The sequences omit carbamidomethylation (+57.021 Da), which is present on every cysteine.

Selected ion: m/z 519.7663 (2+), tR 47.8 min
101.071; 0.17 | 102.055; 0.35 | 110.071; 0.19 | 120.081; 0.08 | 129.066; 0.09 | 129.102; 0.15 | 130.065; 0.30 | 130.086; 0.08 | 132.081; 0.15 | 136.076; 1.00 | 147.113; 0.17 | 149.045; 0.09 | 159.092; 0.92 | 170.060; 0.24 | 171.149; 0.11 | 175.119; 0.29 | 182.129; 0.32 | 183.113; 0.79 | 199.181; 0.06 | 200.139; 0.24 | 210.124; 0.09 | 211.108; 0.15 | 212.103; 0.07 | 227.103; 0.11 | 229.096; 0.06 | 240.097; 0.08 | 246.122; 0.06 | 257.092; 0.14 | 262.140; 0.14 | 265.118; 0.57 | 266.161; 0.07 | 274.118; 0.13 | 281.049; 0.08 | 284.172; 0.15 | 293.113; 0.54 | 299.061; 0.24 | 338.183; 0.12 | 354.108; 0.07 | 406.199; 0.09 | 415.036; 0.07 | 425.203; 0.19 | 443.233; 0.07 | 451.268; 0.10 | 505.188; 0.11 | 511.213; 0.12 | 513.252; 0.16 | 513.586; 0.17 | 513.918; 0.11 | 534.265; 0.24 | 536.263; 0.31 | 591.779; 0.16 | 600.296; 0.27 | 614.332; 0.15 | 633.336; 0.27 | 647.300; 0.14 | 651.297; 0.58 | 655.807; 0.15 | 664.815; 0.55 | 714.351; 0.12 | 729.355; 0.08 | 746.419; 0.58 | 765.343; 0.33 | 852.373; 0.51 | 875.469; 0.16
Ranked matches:
  YELVSYHK 0.99
PTMs: none
Monoisotopic mass: 1037.5182 Da
Error: -0.1 ppm
Intensity explained: 32%
Bond coverage: 6 of 7
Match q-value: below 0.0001
Precursor neutral mass: 1037.518 Da
Order not shown by the fragments: S5-Y6
Interpreted peaks:
y1	147.11
y2	284.17
y4	534.27
y5	633.34
y6	746.42
y7	875.47
b2	293.11
b3	406.20
y1-H2O	129.10
y1-NH3	130.09
y2-H2O	266.16
a2	265.12
immonium E	102.06
immonium H	110.07
immonium Y	136.08
Probably mixed in: WSNPEYDK [z=2] - y2 262.14, b2 274.12, y3 425.20, y5 651.30, y6 765.34, y7 852.37

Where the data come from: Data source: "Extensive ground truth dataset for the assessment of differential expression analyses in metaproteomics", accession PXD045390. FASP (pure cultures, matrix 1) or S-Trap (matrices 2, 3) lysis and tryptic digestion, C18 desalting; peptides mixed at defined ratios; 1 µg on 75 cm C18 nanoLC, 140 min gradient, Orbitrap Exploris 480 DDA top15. Digestion of the proteins employed trypsin. Instrument and fragmentation method: Orbitrap Exploris 480, HCD.